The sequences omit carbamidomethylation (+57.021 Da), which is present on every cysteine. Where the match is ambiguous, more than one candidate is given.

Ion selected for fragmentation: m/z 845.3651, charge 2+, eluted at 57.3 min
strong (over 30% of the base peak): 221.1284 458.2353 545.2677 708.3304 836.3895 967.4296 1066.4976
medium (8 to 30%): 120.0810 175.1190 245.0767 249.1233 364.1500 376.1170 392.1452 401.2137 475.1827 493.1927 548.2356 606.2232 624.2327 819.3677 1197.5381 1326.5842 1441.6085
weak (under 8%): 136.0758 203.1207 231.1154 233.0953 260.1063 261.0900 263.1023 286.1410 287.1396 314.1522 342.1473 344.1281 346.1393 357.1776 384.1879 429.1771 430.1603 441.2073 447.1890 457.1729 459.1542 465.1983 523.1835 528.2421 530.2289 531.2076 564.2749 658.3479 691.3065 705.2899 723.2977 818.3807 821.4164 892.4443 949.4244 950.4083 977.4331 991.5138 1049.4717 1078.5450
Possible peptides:
#1 TFDEMVMQYSGPER | almost certain
Modified residues: none; Calculated mass: 1688.7174 Da; Error: -1.1 ppm; Bond coverage: 11 of 13; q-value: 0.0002; Protein match: ATPase BagB (bagB, I6Y498); Protein's organism: Mycobacterium tuberculosis; Residues the ladder does not order: T1-F2, P12-E13
Labelled peaks: y1 +R (175.1190), y3 +PE (401.2137), y4 +G (458.2353), y5 +S (545.2677), y6 +Y (708.3304), y7 +Q (836.3895), y8 +M (967.4296), y9 +V (1066.4976), y10 +M (1197.5381), y11 +E (1326.5842), y12 +D (1441.6085), b2 +TF (249.1233), b3 +D (364.1500), b4 +E (493.1927), b5 +M (624.2327), b6 +V (723.2977), y3-NH3 (384.1879), y4-NH3 (441.2073), y5-NH3 (528.2421), y6-NH3 (691.3065), y7-H2O (818.3807), y7-NH3 (819.3677), y8-H2O (949.4244), y8-NH3 (950.4083), y9-NH3 (1049.4717), b2-H2O (231.1154), b3-H2O (346.1393), b4-H2O (475.1827), b5-H2O (606.2232), b6-H2O (705.2899), a2 (221.1284), a4 (465.1983), int EM-CO (233.0953), int DE (245.0767), int MQ (260.1063), int EM (261.0900), int FD (263.1023), int DEM (376.1170), int FDE (392.1452), int FDEM (523.1835), Imm-F (120.0810), Imm-Y (136.0758)

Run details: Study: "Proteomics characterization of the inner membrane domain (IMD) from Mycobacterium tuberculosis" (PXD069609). The sample was prepared from Mycobacterium tuberculosis TBR27. Membrane fractions pelleted, SDS-PAGE short run, in-gel trypsin digestion; nanoLC on C18 column, 150 min gradient, Q Exactive DDA, HCD. Sample details: material: inner membrane domain fraction; medium: Middlebrook 7H9 with OADC. Proteins were cut into peptides with trypsin. What were the spectra measured on? Q Exactive.